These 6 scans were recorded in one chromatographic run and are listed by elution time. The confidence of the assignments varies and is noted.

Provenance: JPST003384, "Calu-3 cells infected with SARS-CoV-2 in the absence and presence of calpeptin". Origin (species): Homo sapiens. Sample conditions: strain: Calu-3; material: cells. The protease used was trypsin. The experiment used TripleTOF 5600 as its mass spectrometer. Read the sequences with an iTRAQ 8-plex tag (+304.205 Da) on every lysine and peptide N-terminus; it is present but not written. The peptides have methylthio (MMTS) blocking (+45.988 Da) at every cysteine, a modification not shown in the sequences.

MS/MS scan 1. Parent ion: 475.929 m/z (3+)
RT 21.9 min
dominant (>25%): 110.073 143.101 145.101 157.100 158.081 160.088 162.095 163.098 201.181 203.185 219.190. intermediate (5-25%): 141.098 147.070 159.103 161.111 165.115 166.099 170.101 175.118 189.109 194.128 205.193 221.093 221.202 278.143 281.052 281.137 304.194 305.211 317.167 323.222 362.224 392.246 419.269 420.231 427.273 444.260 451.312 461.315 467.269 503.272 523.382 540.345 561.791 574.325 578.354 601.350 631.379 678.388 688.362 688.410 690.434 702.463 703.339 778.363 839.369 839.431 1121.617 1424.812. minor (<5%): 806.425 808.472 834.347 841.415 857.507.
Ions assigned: none
Best hit: no confident match
Neutral mass: 1424.765 Da

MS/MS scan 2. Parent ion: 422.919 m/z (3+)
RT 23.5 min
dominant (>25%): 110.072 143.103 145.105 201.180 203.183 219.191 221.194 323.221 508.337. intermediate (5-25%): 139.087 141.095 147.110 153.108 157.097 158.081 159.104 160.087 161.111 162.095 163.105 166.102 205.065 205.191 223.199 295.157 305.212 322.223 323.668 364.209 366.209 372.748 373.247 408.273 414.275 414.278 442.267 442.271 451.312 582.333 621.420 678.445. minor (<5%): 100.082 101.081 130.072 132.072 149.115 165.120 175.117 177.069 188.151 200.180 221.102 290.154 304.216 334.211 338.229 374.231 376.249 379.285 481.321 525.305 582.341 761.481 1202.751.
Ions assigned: none
Best hit: none found
Neutral mass: 1265.735 Da

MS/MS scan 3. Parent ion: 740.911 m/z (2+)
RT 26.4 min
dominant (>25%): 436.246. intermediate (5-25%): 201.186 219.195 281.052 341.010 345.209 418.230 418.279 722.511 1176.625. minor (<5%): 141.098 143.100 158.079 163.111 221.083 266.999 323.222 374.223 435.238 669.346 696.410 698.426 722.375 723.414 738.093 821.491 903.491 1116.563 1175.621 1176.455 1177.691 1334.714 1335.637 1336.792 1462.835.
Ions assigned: none
Best hit: not identified
Neutral mass: 1479.807 Da

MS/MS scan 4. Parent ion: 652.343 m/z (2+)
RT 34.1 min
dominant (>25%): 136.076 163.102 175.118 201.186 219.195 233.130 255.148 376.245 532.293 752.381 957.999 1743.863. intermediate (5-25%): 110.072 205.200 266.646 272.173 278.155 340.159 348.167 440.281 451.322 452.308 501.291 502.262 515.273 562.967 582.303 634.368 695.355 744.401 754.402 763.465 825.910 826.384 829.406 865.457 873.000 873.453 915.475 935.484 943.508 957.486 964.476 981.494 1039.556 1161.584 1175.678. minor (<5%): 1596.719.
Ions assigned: none
Best hit: not identified
Neutral mass: 1302.671 Da

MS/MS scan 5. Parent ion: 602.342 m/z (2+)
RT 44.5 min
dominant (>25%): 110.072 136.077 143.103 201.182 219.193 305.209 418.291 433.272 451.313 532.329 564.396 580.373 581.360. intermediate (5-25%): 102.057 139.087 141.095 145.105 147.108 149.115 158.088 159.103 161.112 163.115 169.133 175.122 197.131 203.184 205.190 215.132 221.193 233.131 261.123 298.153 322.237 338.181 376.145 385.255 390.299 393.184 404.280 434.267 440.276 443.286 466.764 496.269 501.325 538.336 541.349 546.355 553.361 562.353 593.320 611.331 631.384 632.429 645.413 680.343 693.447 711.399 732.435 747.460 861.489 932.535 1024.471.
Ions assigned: none
Best hit: none found
Neutral mass: 1202.669 Da

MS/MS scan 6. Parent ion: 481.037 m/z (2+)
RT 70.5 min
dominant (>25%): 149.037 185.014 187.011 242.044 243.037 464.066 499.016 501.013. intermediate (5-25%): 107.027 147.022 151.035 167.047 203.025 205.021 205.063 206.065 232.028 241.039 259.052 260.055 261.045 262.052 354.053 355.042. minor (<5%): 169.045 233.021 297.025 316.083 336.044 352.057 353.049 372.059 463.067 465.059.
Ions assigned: none
Best hit: no peptide assigned
Neutral mass: 960.059 Da